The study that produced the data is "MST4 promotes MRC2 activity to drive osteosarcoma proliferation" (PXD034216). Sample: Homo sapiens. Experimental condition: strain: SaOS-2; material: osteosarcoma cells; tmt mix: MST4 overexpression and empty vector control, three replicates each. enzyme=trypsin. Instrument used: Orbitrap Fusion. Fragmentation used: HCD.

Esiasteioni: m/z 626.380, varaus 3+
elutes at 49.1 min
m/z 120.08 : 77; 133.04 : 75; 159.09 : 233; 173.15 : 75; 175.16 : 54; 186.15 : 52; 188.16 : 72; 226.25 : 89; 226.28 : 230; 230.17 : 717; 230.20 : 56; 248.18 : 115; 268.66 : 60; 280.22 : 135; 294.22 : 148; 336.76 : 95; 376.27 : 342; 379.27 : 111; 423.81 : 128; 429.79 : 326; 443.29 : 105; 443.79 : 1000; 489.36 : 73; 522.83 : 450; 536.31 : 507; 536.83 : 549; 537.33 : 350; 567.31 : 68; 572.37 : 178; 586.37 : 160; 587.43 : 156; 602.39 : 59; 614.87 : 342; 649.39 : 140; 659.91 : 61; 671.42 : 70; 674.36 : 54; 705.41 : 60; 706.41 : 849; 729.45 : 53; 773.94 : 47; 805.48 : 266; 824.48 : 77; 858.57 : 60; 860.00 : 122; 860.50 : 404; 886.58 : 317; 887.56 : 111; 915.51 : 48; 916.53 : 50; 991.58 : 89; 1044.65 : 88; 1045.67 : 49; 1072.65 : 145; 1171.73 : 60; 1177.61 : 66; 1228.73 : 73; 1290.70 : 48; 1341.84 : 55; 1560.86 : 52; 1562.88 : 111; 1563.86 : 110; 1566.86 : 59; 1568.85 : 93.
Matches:
- (tmt)-K(tmt)LGEWVGLC(cam)K(tmt), near certain
Formula: C78[13C]12H148N17[15N]3O20S; Calculated monoisotopic mass: 1876.1213 Da; Intensity explained: 59%; Bonds covered: 9 of 9; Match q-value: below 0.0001; Protein match: Small ribosomal subunit protein eS12 (RPS12, P25398); Protein positions: 84-93; Residues whose order the peaks leave open: none
Identified fragments:
mz,ion
133.04,imm. C(cam)
159.09,imm. W
230.17,tag ion
268.66,y2^2
294.22,b1^2
376.27,y1
379.27,b3^2
443.79,b4^2
536.31,y2
536.83,b5^2
586.37,b6^2
587.43,b1
614.87,b7^2
649.39,y3
671.42,b8^2
706.41,y4
805.48,y5
886.58,b4
1072.65,b5
1171.73,b6
1177.61,y8
1228.73,b7
1290.70,y9
1341.84,b8